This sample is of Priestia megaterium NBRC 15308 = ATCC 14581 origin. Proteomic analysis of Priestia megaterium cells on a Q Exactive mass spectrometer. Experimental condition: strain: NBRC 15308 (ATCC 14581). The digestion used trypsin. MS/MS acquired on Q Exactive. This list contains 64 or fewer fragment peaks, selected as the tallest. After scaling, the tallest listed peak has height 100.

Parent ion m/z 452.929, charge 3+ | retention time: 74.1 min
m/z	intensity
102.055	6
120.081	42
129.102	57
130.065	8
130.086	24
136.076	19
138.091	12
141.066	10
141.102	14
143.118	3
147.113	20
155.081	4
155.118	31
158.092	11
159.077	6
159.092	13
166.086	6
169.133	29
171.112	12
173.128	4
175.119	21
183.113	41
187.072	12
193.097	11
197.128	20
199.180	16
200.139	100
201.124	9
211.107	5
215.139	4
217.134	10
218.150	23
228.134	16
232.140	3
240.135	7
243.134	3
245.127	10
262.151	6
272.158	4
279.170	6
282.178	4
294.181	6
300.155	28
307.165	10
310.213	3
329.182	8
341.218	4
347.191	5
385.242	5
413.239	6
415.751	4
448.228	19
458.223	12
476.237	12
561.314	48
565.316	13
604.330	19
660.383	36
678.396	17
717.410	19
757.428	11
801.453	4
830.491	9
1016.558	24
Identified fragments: y1 at 147.113, y2 at 218.150, y3 at 347.191, y4 at 476.237, y5 at 604.330, y6 at 717.410, y7 at 830.491, y7²⁺ at 415.751, y9 at 1016.558, y10²⁺ at 565.316, b2 at 228.134, b3 at 341.218, y1-H2O at 129.102, y1-NH3 at 130.086, y2-NH3 at 201.124, y3-H2O at 329.182, y4-H2O at 458.223, b2-NH3 at 211.107, b10-H2O²⁺ at 561.314, a2 at 200.139, internal IGE at 300.155, internal LIGE at 413.239, immonium E at 102.055
Best candidate: NLIGEIIKEEAK [weak, 50%] or NIIGEIIKEEAK [weak, 50%]
The I/L forms fit the peaks equally well.
Measured neutral mass: 1355.765 Da